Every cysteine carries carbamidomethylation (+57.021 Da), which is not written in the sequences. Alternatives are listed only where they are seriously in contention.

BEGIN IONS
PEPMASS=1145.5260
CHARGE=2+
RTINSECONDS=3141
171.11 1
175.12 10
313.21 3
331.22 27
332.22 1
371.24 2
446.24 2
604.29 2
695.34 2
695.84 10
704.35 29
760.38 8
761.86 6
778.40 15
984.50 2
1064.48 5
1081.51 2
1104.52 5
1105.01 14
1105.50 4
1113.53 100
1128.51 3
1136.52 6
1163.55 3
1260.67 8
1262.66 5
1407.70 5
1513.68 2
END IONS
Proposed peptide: GIM[+15.9949]GYTEDQVVSTDFQGDRR
Confidence: probable, 90%
Modified residues: oxidation on M3; Chemical formula: C95H148N28O36S; Precursor mass error: +1.9 ppm; Explained intensity: 82%; Precursor neutral mass: 2289.037 Da
Annotated peaks: {"175.12": "y1", "331.22": "y2", "778.40": "y6", "1081.51": "y9", "1407.70": "y12", "704.35": "y12++", "761.86": "y13++", "171.11": "b2", "313.21": "y2-H2O", "760.38": "y6-H2O", "1064.48": "y9-NH3", "1163.55": "y10-NH3", "695.34": "y12-H2O++", "695.84": "y12-NH3++", "1113.53": "p-CH4SO++", "1136.52": "p-H2O++"}

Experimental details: The sample material stems from Phaeocystis antarctica. The peptides come from proteins digested with trypsin. What were the spectra measured on? Q Exactive.